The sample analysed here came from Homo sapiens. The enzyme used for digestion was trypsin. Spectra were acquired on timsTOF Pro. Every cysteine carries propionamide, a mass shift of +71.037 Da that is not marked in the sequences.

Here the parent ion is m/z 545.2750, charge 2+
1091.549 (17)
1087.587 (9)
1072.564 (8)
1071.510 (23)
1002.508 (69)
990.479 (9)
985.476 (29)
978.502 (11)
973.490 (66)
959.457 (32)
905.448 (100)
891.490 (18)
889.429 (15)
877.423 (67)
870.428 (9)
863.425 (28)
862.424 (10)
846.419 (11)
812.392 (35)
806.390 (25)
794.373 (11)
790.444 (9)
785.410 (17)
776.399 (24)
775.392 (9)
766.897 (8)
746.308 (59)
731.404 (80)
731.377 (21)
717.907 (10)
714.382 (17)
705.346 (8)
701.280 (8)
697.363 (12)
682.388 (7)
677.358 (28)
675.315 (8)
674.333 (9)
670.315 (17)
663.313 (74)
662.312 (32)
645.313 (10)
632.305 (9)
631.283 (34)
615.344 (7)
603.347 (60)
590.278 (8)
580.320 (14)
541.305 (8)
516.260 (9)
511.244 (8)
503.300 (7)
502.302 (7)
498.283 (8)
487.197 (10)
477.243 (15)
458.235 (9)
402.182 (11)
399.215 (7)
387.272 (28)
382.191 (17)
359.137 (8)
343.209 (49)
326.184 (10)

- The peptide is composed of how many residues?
  9 residues long.

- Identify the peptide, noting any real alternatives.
  SPCQTDVLR
Estimated confidence: high, 99%

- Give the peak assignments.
  y7 905.448 | y6 731.404 | y8 1002.508 | y5 603.347 | y8-NH3 985.476 | y3 387.272 | y6-NH3 714.382 | b4 487.197 | b3 359.137 | y4 502.302

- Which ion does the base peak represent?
  The peak at m/z 905.448 belongs to y7, i.e. the last 7 residues (CQTDVLR), charge 1+.

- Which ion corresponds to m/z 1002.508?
  The annotation at m/z 1002.508 is y8, which stands for the last 8 residues (PCQTDVLR), charge 1+.